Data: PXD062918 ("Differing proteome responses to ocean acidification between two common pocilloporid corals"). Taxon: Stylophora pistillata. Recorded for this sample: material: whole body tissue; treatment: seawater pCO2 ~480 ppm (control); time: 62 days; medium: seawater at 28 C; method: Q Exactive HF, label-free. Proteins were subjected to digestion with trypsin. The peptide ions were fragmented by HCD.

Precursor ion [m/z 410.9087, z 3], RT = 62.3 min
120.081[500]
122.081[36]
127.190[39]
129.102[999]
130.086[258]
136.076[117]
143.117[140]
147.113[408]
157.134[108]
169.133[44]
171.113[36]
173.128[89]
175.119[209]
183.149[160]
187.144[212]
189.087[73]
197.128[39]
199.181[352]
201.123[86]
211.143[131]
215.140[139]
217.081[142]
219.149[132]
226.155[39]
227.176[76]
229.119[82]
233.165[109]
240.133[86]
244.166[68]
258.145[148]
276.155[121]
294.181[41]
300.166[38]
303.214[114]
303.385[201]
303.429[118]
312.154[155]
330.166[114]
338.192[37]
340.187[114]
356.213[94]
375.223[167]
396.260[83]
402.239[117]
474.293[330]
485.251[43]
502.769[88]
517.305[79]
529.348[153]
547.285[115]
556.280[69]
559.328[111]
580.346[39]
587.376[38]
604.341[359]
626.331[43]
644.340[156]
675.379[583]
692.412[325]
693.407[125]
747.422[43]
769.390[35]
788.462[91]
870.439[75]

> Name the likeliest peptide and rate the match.
KPLGM(ox)TLVVEK, almost certain

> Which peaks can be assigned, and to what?
m/z 129.10: y1-H2O
m/z 130.09: y1-NH3
m/z 147.11: y1
m/z 226.16: b2
m/z 258.15: y2-H2O
m/z 276.16: y2
m/z 375.22: y3
m/z 396.26: b4
m/z 474.29: y4
m/z 580.35: b6-CH4SO
m/z 587.38: y5
m/z 626.33: b6-H2O
m/z 644.34: b6

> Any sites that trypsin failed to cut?
Count: 0.

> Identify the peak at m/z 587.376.
Peak at m/z 587.376, assigned y5: the last 5 residues (LVVEK), charge 1+.